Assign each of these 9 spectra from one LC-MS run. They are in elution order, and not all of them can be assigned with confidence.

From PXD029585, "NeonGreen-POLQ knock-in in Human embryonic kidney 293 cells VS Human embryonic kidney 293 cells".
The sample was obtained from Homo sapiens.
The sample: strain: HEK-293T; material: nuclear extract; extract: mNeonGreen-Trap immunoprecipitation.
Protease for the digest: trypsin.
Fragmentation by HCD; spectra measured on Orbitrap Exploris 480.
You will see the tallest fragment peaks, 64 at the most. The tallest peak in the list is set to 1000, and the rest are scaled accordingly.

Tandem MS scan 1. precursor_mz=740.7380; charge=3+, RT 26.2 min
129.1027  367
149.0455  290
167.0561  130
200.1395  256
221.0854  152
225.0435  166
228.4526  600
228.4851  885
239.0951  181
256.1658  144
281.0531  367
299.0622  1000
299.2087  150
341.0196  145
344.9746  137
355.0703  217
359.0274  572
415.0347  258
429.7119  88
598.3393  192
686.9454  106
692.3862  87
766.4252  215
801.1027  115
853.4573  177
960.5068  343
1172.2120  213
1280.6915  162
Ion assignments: 960.5068 (y20^2), 200.1395 (b2), 766.4252 (y8), 598.3393 (y6), 853.4573 (y9), 1280.6915 (y13), 299.2087 (b3)
Top candidate: AKVPAQANGTPTTKSPAPGAPTR as its M+2 isotope (fairly confident)

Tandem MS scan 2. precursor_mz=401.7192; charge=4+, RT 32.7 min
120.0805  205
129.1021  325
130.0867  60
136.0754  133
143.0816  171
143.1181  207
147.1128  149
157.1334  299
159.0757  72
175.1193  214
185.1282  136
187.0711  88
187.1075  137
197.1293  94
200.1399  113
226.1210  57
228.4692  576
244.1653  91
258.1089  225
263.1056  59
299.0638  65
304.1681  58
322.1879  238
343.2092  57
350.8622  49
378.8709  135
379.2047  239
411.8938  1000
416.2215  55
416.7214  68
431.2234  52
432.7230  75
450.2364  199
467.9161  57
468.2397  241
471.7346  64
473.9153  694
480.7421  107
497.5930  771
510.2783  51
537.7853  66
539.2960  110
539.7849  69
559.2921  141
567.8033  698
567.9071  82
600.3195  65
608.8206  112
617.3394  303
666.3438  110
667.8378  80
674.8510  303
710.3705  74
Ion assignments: 411.8938 (y11^3), 497.5930 (y14^3), 567.8033 (y10^2), 473.9153 (y13^3), 617.3394 (y11^2), 674.8510 (y12^2), 157.1334 (a2), 468.2397 (y8^2), 322.1879 (y2), 258.1089 (int AAD), 175.1193 (y1), 120.0805 (imm F), 450.2364 (y12^3), 143.0816 (int AA), 559.2921 (y10-NH3^2), 185.1282 (b2), 378.8709 (y10^3), 200.1399 (int GK[Methyl]), 608.8206 (y11-NH3^2), 539.2960 (y9^2), 666.3438 (y12-NH3^2), 187.0711 (int AD), 432.7230 (y7^2), 710.3705 (y13^2), 159.0757 (int AD-CO), 304.1681 (y4^2), 226.1210 (y3^2)
Top candidate: LAADVGK[Methyl]AGAEREFR (fairly confident)

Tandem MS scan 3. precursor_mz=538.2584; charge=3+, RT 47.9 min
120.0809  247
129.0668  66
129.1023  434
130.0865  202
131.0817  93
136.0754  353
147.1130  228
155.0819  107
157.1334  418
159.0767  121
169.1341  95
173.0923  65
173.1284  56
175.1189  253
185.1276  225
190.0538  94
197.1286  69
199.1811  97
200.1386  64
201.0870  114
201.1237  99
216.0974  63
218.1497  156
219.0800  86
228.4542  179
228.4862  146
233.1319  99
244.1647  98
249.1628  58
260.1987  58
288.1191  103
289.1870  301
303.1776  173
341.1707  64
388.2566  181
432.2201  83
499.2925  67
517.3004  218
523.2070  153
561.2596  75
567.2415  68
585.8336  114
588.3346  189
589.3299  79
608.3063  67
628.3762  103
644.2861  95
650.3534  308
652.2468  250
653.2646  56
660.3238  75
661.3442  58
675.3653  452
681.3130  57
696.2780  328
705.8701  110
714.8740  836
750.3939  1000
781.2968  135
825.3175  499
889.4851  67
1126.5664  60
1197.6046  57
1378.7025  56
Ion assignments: 825.3175 (b7), 675.3653 (y7), 129.1023 (y1-H2O), 157.1334 (a2), 696.2780 (b6), 289.1870 (y3), 147.1130 (y1), 185.1276 (b2), 517.3004 (y5), 130.0865 (y1-NH3), 588.3346 (y6), 388.2566 (y4), 218.1497 (y2), 288.1191 (int SAE), 201.1237 (y2-NH3), 567.2415 (b5), 499.2925 (y5-H2O), 200.1386 (y2-H2O)
Top candidate: LAETQEEISAEVAAK + an aluminium ion in place of three protons (+23.958 Da) (site open) (fairly confident)

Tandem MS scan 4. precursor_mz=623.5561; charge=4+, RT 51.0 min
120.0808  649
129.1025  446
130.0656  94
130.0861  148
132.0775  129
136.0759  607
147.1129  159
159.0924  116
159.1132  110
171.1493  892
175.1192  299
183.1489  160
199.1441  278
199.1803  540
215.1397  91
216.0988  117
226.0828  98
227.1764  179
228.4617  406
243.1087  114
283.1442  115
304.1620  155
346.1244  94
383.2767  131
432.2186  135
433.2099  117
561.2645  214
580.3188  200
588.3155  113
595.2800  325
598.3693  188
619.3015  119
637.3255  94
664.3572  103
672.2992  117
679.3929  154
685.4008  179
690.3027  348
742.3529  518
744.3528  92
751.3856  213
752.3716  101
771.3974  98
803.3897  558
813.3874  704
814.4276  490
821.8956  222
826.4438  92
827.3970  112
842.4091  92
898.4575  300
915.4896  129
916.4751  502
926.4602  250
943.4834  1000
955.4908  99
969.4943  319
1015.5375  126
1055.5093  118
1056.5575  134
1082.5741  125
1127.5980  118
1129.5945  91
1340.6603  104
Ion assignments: 171.1493 (a2), 803.3897 (y6), 916.4751 (y7), 690.3027 (y5), 898.4575 (y7-H2O), 175.1192 (y1), 199.1441 (b2), 561.2645 (y4), 304.1620 (y2), 1015.5375 (y8), 619.3015 (parent-NH3^4), 672.2992 (y5-H2O), 433.2099 (y3), 216.0988 (int GTG), 1129.5945 (y9)
Top candidate: VVNQGTGKDLDPNNVIIEQEER with an aluminium ion in place of three protons (+23.958 Da) (unlocalised) (fairly confident)

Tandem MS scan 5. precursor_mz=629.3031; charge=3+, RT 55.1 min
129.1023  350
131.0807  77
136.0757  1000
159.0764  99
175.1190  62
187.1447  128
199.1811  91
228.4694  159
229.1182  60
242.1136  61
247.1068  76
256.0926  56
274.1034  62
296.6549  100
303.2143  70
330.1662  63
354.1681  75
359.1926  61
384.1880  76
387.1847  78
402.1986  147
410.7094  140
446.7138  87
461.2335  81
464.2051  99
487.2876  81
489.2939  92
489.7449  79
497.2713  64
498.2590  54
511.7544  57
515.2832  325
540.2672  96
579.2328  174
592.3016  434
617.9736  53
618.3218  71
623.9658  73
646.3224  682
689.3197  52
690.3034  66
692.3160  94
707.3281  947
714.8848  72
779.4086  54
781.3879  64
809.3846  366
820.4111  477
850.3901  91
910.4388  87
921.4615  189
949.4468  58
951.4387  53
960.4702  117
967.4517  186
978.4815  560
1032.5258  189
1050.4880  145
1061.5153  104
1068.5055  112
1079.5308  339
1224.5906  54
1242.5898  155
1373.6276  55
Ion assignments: 136.0757 (imm Y), 707.3281 (y5), 978.4815 (y8), 820.4111 (y6), 592.3016 (y4), 129.1023 (y1-H2O), 1079.5308 (y9), 921.4615 (y7), 1242.5898 (y10), 402.1986 (y6-NH3^2), 410.7094 (y6^2), 960.4702 (y8-H2O), 1061.5153 (y9-H2O), 296.6549 (y4^2), 159.0764 (int TG), 540.2672 (y9^2), 489.2939 (y3), 461.2335 (y7^2), 489.7449 (y8^2), 387.1847 (int GTLD), 131.0807 (int TG-CO), 384.1880 (b4), 354.1681 (y5^2), 303.2143 (y2), 690.3034 (y5-NH3), 497.2713 (b5), 330.1662 (int TLD), 229.1182 (int DI), 256.0926 (int GT[Dehydrated]D), 1224.5906 (y10-H2O), 689.3197 (y5-H2O)
Top candidate: KGT[Dehydrated]DIM[Oxidation]YTGTLDCWRK (doubtful); else KGTD[Dehydrated]IM[Oxidation]YTGTLDCWRK (doubtful); else KGTDIM[Oxidation]YT[Dehydrated]GTLDCWRK (doubtful)

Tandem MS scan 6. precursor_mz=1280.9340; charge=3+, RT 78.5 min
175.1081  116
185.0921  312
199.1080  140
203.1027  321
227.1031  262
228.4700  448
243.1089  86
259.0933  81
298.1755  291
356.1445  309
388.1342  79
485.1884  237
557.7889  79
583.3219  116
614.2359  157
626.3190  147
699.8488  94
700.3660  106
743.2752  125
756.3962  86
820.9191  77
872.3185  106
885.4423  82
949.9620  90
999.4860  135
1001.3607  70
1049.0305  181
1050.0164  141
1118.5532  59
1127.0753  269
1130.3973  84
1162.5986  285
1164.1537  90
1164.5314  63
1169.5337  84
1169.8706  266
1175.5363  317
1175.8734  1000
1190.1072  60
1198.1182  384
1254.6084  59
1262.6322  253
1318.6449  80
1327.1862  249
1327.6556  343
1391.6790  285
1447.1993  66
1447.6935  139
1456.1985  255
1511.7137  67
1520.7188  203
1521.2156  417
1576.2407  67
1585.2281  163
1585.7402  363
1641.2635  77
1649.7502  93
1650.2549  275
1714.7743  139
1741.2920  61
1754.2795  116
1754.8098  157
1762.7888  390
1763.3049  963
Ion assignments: 1175.8734 (y31^3 M+1), 1763.3049 (y31^2 M+1), 1521.2156 (y27^2 M+1), 1762.7888 (y31^2), 1198.1182 (y22^2), 1585.7402 (y28^2 M+1), 203.1027 (b2), 1175.5363 (y31^3), 185.0921 (b2-H2O), 356.1445 (int PEE), 298.1755 (b3-H2O), 1391.6790 (y25^2), 1162.5986 (y21^2), 1650.2549 (y29^2 M+1), 1127.0753 (y20^2), 227.1031 (int PE), 1456.1985 (y26^2), 1262.6322 (y23^2), 485.1884 (int PEEE), 1520.7188 (y27^2), 1049.0305 (y18^2), 1585.2281 (y28^2), 614.2359 (int PEEEE), 626.3190 (y11^2), 199.1080 (int TP), 1447.6935 (y26-NH3^2), 999.4860 (y17^2), 743.2752 (int PEEEEE), 1754.2795 (y31-NH3^2), 175.1081 (a2), 699.8488 (y12^2), 1649.7502 (y29^2), 949.9620 (y16^2), 756.3962 (y13^2), 885.4423 (y15^2), 259.0933 (int EE), 1318.6449 (y24-NH3^2), 557.7889 (y10^2), 388.1342 (int EEE), 820.9191 (y14^2), 1641.2635 (y29-NH3^2), 1576.2407 (y28-H2O^2), 1511.7137 (y27-H2O^2), 1447.1993 (y26-H2O^2), 1118.5532 (y20-NH3^2)
Top candidate: TTIPEEEEEEEEAAGVVVEEELFHQQGTPRASNR as its M+1 isotope (confident)

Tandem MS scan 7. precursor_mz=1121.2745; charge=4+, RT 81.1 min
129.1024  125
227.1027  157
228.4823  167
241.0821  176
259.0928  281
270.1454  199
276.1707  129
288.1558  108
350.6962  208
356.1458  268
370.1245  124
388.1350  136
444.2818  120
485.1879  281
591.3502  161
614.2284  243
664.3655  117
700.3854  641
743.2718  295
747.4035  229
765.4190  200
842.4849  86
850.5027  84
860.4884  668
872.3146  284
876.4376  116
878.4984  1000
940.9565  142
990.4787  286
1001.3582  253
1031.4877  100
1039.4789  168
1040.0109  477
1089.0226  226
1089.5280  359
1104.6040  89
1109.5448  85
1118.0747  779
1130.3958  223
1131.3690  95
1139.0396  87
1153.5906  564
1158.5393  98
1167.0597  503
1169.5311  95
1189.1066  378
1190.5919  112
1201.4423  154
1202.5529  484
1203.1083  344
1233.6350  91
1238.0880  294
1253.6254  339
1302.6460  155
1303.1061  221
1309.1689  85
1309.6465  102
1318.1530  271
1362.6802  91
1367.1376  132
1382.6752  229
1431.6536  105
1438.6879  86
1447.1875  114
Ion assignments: 878.4984 (b8), 1118.0747 (y20-H3PO4^2), 860.4884 (b8-H2O), 700.3854 (y6), 1153.5906 (y21-H3PO4^2), 1167.0597 (y20^2), 1040.0109 (y18-H3PO4^2), 1189.1066 (y22-H3PO4^2), 1089.5280 (y18^2 M+1), 1253.6254 (y23-H3PO4^2), 743.2718 (int PEEEEE), 1238.0880 (y22^2), 990.4787 (y17-H3PO4^2), 485.1879 (int PEEE), 259.0928 (int EE), 1318.1530 (y24-H3PO4^2), 356.1458 (int PEE), 614.2284 (int PEEEE), 1382.6752 (y25-H3PO4^2), 747.4035 (b7-H2O), 1089.0226 (y18^2), 350.6962 (y6^2), 765.4190 (b7), 270.1454 (b3-H2O), 241.0821 (int EE-H2O), 1039.4789 (y17^2), 227.1027 (int PE), 940.9565 (y16-H3PO4^2), 388.1350 (int EEE), 1367.1376 (y24^2), 276.1707 (int FK), 370.1245 (int EEE-H2O), 444.2818 (int KTTI), 664.3655 (b6), 876.4376 (y15-H3PO4^2), 1447.1875 (y26-H3PO4^2), 288.1558 (b3), 1431.6536 (y25^2), 1158.5393 (y20-NH3^2), 1233.6350 (b11), 1362.6802 (b12), 1104.6040 (b10), 850.5027 (a8)
Top candidate: STVFKTTIPEEEEEEEEAAGVVVEEELFHQQGT[Phospho]PRASNR (fairly confident)

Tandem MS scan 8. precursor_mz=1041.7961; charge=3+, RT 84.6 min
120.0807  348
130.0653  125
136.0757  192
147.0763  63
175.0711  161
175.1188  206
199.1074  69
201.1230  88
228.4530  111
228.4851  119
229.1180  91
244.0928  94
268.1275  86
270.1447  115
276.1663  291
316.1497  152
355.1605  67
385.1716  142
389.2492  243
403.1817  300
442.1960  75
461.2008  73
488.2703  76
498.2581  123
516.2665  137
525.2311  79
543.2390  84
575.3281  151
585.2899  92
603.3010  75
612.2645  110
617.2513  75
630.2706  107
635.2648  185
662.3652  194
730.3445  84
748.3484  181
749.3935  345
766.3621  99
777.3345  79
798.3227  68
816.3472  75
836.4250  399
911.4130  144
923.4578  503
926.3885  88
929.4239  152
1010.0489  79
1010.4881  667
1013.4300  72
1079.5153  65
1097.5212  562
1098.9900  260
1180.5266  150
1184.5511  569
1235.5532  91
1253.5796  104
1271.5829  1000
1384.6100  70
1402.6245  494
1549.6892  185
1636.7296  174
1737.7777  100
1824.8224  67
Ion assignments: no ion series assigned
Top candidate: no reliable match

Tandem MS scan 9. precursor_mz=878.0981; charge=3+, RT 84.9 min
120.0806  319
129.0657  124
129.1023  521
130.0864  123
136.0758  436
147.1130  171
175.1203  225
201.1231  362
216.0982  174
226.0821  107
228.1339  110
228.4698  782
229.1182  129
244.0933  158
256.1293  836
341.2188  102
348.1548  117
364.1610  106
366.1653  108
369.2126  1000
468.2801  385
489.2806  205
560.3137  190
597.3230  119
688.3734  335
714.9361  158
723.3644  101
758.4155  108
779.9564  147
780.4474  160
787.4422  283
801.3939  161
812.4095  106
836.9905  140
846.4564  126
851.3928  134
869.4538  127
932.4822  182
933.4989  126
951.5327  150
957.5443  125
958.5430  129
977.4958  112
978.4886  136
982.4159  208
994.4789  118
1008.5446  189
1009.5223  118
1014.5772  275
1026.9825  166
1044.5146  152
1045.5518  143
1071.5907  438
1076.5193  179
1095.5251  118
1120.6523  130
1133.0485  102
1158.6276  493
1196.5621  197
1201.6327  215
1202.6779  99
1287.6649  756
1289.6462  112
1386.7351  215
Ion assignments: 129.1023 (y1-H2O), 201.1231 (a2), 1196.5621 (y11), 147.1130 (y1), 801.3939 (y21^3), 851.3928 (y8), 229.1182 (b2), 130.0864 (y1-NH3), 1095.5251 (y10)
Top candidate: EVPEHITEEELKTLMECVSNTAK as its M+2 isotope (fairly confident)